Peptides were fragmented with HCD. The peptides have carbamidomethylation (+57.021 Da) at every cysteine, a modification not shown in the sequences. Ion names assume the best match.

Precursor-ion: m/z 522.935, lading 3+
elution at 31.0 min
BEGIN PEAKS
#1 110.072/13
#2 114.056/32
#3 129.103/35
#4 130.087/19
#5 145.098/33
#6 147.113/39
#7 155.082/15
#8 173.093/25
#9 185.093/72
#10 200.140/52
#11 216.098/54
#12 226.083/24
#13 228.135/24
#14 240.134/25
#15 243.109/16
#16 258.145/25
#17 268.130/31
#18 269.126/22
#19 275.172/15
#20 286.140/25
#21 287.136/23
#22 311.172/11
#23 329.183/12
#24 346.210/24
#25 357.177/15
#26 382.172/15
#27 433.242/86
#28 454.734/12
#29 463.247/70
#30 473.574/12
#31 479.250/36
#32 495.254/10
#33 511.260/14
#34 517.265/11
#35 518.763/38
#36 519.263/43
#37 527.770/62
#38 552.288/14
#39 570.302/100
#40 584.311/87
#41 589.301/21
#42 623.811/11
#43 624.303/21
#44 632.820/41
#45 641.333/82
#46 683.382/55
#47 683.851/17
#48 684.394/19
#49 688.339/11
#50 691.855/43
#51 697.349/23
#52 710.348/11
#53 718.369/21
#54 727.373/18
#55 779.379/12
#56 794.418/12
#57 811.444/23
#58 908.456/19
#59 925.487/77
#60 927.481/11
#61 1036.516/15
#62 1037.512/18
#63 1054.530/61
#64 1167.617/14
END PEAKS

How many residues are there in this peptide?
It has 14 residues.

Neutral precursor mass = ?
M = (m/z − 1.00728) × 3 = 1565.783 Da.

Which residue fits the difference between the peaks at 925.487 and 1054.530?
The separation is 129.043, consistent with glutamate (E) at residue mass 129.043.

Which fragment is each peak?
147.113 -> y1 +K | 275.172 -> y2 +Q | 346.210 -> y3 +A | 433.242 -> y4 +S | 570.302 -> y5 +H | 683.382 -> y6 +L | 811.444 -> y7 +Q | 925.487 -> y8 +N | 463.247 -> y8++ | 1054.530 -> y9 +E | 527.770 -> y9++ | 1167.617 -> y10 +L | 584.311 -> y10++ | 641.333 -> y11++ +N | 691.855 -> y12++ +T | 727.373 -> y13++ +A | 114.056 -> b1 +[Acetyl]-A | 185.093 -> b2 +A | 286.140 -> b3 +T | 129.103 -> y1-H2O | 130.087 -> y1-NH3 | 329.183 -> y3-NH3 | 552.288 -> y5-H2O | 794.418 -> y7-NH3 | 908.456 -> y8-NH3 | 454.734 -> y8-NH3++ | 1036.516 -> y9-H2O | 1037.512 -> y9-NH3 | 518.763 -> y9-H2O++ | 632.820 -> y11-NH3++ | 718.369 -> y13-H2O++ | 268.130 -> b3-H2O | 382.172 -> b4-H2O | 495.254 -> b5-H2O | 624.303 -> b6-H2O | 258.145 -> a3 | 517.265 -> precursor-NH3+++ | 145.098 -> int AT-CO | 155.082 -> int AT-H2O | 173.093 -> int AT | 200.140 -> int NL-CO | 216.098 -> int TN | 228.135 -> int NL | 243.109 -> int NQ | 269.126 -> int ATN-H2O | 287.136 -> int ATN | 357.177 -> int NLE | 110.072 -> imm. H | 519.263 -> y9-H2O++ isotope

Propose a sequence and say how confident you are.
  [Acetyl]-AATNLENQLHSAQK (confidence 0.99)